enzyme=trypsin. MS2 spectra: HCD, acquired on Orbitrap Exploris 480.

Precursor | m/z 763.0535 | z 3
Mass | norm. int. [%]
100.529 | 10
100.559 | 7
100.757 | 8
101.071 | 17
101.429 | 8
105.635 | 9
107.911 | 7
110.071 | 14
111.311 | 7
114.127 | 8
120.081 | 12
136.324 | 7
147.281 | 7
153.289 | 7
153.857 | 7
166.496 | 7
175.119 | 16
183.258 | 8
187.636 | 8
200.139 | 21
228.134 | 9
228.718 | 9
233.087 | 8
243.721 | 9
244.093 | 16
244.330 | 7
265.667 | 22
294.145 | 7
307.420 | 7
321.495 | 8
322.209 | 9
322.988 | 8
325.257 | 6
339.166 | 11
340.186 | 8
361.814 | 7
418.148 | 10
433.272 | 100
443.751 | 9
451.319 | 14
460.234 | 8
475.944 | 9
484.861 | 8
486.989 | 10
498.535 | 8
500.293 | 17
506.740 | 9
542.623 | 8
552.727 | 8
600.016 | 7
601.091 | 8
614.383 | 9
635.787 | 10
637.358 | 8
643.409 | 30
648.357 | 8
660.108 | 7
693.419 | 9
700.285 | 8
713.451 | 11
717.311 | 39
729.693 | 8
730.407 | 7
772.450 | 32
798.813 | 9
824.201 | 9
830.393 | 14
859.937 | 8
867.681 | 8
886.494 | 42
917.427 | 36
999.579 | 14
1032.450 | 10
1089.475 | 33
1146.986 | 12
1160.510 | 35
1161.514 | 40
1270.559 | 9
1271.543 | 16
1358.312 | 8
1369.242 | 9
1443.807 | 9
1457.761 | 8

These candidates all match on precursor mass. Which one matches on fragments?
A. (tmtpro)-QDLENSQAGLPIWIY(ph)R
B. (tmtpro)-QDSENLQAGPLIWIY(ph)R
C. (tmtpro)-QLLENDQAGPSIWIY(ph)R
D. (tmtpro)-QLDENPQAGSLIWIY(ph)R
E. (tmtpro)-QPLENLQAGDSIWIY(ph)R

Result: E, (tmtpro)-QPLENLQAGDSIWIY(ph)R.

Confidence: very strong, 99%
Peak identities:
175.119: y1 +R
418.148: y2 +Y(ph)
717.311: y4 +WI
830.393: y5 +I
917.427: y6 +S
1032.450: y7 +D
1089.475: y8 +G
1160.510: y9 +A
433.272: b1 +(tmtpro)-Q
643.409: b3 +PL
772.450: b4 +E
886.494: b5 +N
999.579: b6 +L
1457.761: b11
700.285: y4-17
1270.559: y10-18
1271.543: y10-17
635.787: y10-18^2
200.139: NL-28 internal
228.134: NL internal
244.093: EN internal
340.186: PLE internal
101.071: imm Q
1161.514: y9 M+1